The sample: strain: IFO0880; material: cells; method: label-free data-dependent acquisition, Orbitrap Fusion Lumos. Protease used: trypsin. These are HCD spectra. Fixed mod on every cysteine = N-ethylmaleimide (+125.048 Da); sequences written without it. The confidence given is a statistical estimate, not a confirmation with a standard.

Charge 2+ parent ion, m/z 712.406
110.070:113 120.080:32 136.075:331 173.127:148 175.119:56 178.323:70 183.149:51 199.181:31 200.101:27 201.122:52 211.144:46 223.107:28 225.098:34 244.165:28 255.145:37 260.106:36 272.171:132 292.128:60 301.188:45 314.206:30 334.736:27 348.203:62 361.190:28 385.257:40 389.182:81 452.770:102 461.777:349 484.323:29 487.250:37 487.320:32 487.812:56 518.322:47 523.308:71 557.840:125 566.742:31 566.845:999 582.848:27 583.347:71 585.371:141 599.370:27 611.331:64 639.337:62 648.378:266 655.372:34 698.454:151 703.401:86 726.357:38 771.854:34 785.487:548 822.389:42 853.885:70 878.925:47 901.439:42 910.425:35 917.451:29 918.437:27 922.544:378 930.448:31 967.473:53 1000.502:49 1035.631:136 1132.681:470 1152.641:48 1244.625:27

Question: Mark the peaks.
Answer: {"y1": 175.119, "y2": 272.171, "y3": 385.257, "y4": 484.323, "y5": 585.371, "y6": 698.454, "y7": 785.487, "y8": 922.544, "y8++": 461.777, "y9": 1035.631, "y9++": 518.322, "y10": 1132.681, "y10++": 566.845, "y11++": 648.378, "b3": 292.128, "b4": 389.182, "b7": 726.357, "b11": 1152.641, "y2-NH3": 255.145, "y8-H2O++": 452.770, "y10-H2O++": 557.840, "p-H2O++": 703.401, "int(SI-CO)": 173.127, "int(PL-CO)": 183.149, "int(SI)": 201.122, "int(PL)": 211.144, "int(HS)": 225.098, "int(ITV)": 314.206, "int(PLH)": 348.203, "Imm-H": 110.070, "Imm-Y": 136.075}

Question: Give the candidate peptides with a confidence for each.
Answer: {"GAYPLHSITVIPR": "very strong"}